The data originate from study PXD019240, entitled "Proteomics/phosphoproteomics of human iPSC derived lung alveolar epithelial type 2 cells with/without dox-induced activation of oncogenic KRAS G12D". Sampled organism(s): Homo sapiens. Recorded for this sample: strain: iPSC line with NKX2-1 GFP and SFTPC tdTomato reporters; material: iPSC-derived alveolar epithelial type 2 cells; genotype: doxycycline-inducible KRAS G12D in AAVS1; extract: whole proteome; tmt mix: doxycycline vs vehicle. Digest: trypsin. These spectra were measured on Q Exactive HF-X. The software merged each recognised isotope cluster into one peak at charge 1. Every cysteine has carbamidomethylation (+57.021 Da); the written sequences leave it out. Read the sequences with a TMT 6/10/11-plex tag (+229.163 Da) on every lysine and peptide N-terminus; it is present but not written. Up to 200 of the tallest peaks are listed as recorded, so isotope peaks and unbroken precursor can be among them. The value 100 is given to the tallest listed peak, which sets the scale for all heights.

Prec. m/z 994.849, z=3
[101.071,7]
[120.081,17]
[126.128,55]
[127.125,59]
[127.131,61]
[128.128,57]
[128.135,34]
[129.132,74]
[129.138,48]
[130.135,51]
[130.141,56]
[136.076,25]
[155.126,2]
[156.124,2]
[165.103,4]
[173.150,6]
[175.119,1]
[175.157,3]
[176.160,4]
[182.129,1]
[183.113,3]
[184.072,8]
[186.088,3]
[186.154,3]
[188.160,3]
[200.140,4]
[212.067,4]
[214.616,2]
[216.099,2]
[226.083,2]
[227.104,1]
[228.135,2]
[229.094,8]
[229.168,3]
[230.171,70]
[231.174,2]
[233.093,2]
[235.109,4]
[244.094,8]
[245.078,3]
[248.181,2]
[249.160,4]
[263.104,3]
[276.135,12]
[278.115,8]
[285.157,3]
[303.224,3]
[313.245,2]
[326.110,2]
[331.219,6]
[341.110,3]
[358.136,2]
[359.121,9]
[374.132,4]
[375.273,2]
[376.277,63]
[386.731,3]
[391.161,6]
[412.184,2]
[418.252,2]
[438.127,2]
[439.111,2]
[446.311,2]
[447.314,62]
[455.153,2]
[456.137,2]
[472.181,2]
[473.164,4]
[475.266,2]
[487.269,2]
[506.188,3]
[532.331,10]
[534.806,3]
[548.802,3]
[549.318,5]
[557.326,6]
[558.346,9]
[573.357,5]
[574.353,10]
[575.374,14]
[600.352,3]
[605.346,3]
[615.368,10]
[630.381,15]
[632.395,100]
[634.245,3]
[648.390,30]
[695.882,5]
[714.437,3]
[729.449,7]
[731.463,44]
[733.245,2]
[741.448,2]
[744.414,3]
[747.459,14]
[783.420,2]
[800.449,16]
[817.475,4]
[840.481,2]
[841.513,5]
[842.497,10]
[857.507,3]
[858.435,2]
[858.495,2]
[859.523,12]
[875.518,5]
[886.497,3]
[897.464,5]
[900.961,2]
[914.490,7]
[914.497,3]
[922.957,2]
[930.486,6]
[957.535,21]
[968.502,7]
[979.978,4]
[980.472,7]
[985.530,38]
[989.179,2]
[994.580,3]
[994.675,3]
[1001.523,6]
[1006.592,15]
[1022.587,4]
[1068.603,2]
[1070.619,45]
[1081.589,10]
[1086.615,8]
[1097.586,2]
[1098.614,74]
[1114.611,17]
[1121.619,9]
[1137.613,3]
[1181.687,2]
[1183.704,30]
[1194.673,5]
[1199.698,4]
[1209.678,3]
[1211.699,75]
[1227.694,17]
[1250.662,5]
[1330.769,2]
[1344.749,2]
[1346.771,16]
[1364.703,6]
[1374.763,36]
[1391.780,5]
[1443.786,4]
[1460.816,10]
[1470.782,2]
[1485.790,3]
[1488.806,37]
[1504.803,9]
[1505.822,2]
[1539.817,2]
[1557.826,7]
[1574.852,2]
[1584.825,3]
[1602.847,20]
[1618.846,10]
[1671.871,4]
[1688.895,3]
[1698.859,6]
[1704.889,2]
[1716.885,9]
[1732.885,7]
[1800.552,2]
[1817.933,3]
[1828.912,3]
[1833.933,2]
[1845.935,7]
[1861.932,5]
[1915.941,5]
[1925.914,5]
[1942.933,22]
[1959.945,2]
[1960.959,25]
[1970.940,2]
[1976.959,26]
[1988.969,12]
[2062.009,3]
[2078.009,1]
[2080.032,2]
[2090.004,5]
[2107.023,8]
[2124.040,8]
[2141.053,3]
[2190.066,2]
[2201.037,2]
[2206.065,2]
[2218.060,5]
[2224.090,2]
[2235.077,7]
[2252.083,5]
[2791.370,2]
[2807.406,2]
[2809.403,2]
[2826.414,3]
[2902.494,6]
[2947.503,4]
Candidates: unidentified